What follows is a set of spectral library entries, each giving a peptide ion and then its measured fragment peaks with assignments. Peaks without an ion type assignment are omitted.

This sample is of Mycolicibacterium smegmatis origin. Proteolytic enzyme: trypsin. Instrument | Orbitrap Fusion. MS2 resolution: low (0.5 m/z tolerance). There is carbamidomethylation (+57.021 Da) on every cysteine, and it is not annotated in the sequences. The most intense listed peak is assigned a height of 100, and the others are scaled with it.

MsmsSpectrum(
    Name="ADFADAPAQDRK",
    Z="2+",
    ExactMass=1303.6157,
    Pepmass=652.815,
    peakList=[
    (120.21, 29, "imm(F)"),
    (129.17, 94, "y1-H2O"),
    (147.14, 23, "y1"),
    (159.14, 15, "a2"),
    (187.11, 17, "b2"),
    (285.28, 10, "y2-H2O"),
    (303.23, 46, "y2"),
    (334.23, 70, "b3"),
    (418.29, 16, "y3"),
    (450.99, 62, "y8^2"),
    (546.35, 21, "y4"),
    (560.03, 31, "y10^2"),
    (643.63, 44, "parent-H2O^2"),
    (714.41, 100, "y6"),
    (715.34, 26, "y6+i"),
    (785.36, 64, "y7"),
    (786.40, 17, "y7+i"),
    (900.59, 63, "y8"),
    (901.55, 29, "y8+i"),
    (971.50, 40, "y9"),
    (1118.63, 12, "y10")
]
)
Match confidence: 0.99

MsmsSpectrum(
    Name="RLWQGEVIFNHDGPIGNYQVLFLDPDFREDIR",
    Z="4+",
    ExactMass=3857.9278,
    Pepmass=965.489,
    peakList=[
    (120.21, 10, "imm(F)"),
    (129.16, 13, "a1"),
    (136.20, 29, "imm(Y)"),
    (159.10, 20, "imm(W)"),
    (175.15, 29, "y1"),
    (229.13, 8, "b3^2"),
    (288.25, 100, "y2"),
    (418.51, 32, "y6^2"),
    (524.60, 68, "y8^2"),
    (638.53, 10, "y10^2"),
    (690.91, 16, "b11^2"),
    (748.50, 19, "b12^2"),
    (770.39, 12, "b6"),
    (982.63, 16, "b8"),
    (1047.62, 10, "y8"),
    (1129.79, 10, "b9"),
    (1182.84, 29, "y20^2"),
    (1243.63, 16, "b10"),
    (1244.73, 12, "b10+i")
]
)
Match confidence: 0.99

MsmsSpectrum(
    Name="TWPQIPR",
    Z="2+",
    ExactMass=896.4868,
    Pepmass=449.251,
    peakList=[
    (157.12, 10, "y1-H2O"),
    (159.10, 19, "imm(W)"),
    (175.15, 20, "y1"),
    (255.23, 14, "y2-NH3"),
    (260.15, 41, "a2"),
    (272.18, 16, "y2"),
    (288.11, 10, "b2"),
    (305.75, 17, "y5^2"),
    (385.23, 12, "b3 or y3"),
    (513.34, 17, "y4"),
    (514.34, 4, "y4+i"),
    (593.32, 4, "y5-NH3"),
    (610.39, 100, "y5"),
    (611.41, 20, "y5+i")
]
)
Match confidence: 0.99

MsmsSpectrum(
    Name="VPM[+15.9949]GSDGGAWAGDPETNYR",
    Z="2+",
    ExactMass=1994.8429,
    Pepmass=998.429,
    peakList=[
    (169.16, 9, "a2"),
    (175.15, 12, "y1"),
    (197.14, 6, "b2"),
    (338.20, 3, "y2"),
    (401.25, 3, "b4"),
    (452.18, 7, "y3"),
    (553.28, 8, "y4"),
    (689.29, 4, "a8"),
    (761.46, 4, "y6-H2O"),
    (762.39, 4, "y6-NH3"),
    (779.39, 100, "y6"),
    (780.43, 19, "y6+i"),
    (788.31, 6, "b9"),
    (894.40, 7, "y7"),
    (948.89, 8, "y18^2"),
    (951.45, 14, "y8"),
    (1022.59, 13, "y9"),
    (1023.75, 3, "y9+i"),
    (1208.58, 11, "y10"),
    (1209.55, 8, "y10+i"),
    (1336.68, 4, "y12"),
    (1337.63, 3, "y12+i"),
    (1393.61, 5, "y13"),
    (1394.57, 4, "y13+i")
]
)
Match confidence: 0.99